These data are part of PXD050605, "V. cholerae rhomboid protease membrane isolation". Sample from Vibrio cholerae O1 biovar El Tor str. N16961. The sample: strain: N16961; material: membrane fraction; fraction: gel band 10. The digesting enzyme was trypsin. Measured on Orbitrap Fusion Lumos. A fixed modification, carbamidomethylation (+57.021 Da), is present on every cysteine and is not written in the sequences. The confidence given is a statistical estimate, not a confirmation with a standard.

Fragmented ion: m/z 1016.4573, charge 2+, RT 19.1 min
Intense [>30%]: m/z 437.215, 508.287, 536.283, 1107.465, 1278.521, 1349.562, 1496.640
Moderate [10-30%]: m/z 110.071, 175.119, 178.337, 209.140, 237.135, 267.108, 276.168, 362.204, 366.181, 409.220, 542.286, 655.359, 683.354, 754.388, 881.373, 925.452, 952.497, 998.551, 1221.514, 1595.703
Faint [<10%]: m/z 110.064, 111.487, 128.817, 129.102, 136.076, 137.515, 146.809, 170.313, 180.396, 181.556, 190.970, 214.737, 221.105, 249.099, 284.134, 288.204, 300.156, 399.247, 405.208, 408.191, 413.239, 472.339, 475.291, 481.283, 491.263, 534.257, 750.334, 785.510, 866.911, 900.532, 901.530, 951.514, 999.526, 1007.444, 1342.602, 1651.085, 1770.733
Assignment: GIEHVFAGNPEMSEEETR
Est. probability: 99%
Competing matches: none
Modifications: none
Theoretical neutral mass: 2030.9004 Da
Mass error: -0.2 ppm
Explained intensity: 75%
Bond coverage: 13 of 17
Taxon: Vibrio cholerae
Observed mass: 2030.900 Da
Order taken from the database: G1-E3, P10-E11, S13-E14
Explained peaks: {"y1": 175.12, "y2": 276.17, "y3": 405.21, "y4": 534.26, "y6": 750.33, "y7": 881.37, "y9": 1107.47, "y10": 1221.51, "y11": 1278.52, "y12": 1349.56, "y13": 1496.64, "y14": 1595.70, "b3": 300.16, "b4": 437.22, "b5": 536.28, "b6": 683.35, "b7": 754.39, "b9": 925.45, "a4": 409.22, "a5": 508.29, "a6": 655.36, "parent-H2O²⁺": 1007.44, "int HV-CO": 209.14, "int HV": 237.14, "int EH-H2O": 249.10, "int EH": 267.11, "int EHV": 366.18, "Imm-H": 110.07}